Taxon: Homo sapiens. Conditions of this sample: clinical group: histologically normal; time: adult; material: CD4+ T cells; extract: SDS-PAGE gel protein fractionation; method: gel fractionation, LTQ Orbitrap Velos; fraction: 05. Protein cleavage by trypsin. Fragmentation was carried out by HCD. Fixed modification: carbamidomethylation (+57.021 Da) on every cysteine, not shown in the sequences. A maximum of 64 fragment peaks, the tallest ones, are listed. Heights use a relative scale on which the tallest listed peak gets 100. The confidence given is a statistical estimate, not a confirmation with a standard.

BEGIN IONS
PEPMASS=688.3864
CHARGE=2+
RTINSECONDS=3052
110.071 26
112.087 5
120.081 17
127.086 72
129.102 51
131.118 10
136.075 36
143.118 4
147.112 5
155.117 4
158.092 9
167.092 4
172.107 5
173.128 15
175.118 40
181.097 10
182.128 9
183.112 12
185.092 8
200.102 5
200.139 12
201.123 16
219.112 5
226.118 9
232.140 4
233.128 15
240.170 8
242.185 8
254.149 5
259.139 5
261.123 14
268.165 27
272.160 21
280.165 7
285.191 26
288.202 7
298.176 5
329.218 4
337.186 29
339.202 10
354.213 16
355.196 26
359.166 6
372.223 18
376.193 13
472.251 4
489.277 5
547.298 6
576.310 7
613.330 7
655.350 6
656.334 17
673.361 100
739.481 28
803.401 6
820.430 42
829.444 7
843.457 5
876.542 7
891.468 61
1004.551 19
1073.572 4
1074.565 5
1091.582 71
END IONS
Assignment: (carb)-LKSIAFPSIGSGR - almost certain
Modifications: carbamylation on the N-terminus | Elemental formula: C61H102N18O18 | Calculated mass: 1374.7619 Da | Error: -2.7 ppm | Explained intensity: 69% | Organism: Homo sapiens | Neutral mass: 1374.758 Da | Order taken from the database: L1-K2, G10-S11
Annotation:
mz,ion
112.087,R-NH3 immonium
120.081,F immonium
129.102,a(1)
158.092,y(1)-NH3
173.128,internal SI-CO
175.118,y(1)
183.112,internal SI-H2O
185.092,internal PS
201.123,internal SI
219.112,internal AF
232.140,y(2)
254.149,internal SIA-H2O
268.165,b(2)-NH3
272.160,internal SIA
280.165,internal PSI-H2O
285.191,b(2)
298.176,internal PSI
329.218,internal KSI
337.186,y(7)^2
354.213,b(3)-H2O
355.196,b(3)-NH3
359.166,y(4)-NH3
372.223,b(3)
376.193,y(4)
472.251,y(5)-NH3
489.277,y(5)
576.310,y(6)
655.350,y(7)-H2O
656.334,y(7)-NH3
673.361,y(7)
803.401,y(8)-NH3
820.430,y(8)
891.468,y(9)
1004.551,y(10)
1073.572,y(11)-H2O
1074.565,y(11)-NH3
1091.582,y(11)